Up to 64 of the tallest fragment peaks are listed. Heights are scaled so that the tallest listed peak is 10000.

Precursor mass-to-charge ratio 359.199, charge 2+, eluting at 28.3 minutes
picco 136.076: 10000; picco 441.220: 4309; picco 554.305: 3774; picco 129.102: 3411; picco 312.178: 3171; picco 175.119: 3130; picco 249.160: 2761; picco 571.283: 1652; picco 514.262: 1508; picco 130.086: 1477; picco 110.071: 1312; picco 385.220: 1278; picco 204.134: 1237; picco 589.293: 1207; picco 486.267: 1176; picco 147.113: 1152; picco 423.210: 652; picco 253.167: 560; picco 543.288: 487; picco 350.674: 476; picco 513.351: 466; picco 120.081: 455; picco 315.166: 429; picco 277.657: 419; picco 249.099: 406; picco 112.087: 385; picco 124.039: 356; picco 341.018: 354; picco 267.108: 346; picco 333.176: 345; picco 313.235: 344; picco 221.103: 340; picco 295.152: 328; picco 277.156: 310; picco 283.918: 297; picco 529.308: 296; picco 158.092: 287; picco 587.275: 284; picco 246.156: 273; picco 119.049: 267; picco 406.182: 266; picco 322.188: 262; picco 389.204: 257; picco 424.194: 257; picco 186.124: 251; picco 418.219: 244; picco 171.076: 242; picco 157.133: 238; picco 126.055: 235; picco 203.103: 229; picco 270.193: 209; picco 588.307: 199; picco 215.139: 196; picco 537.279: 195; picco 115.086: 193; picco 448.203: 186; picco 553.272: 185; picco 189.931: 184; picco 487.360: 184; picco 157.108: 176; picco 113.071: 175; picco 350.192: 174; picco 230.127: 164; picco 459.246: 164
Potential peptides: {"KAGQEGK": "strong"}
Modifications: none | Calculated monoisotopic mass: 716.3817 Da | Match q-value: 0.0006 | Protein: Relaxase/mobilization nuclease domain-containing protein (GQ588_02220, A0A857DE74) | Protein's organism: Dehalobacter restrictus | Order not shown by the fragments: A2-Q4
Peak labels: 129.10 y(1)-H2O, 130.09 y(1)-NH3, 147.11 y(1), 186.12 y(2)-H2O, 204.13 y(2), 295.15 y(6)²⁺, 315.17 y(3)-H2O, 333.18 y(3), 350.19 prec-H2O²⁺, 385.22 b(4), 486.27 a(5), 514.26 b(5), 543.29 a(6), 553.27 b(6)-H2O, 571.28 b(6), 589.29 y(6)

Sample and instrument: Peptides were generated by digestion with trypsin. Mass spectrometer Orbitrap Exploris 480, fragmentation HCD.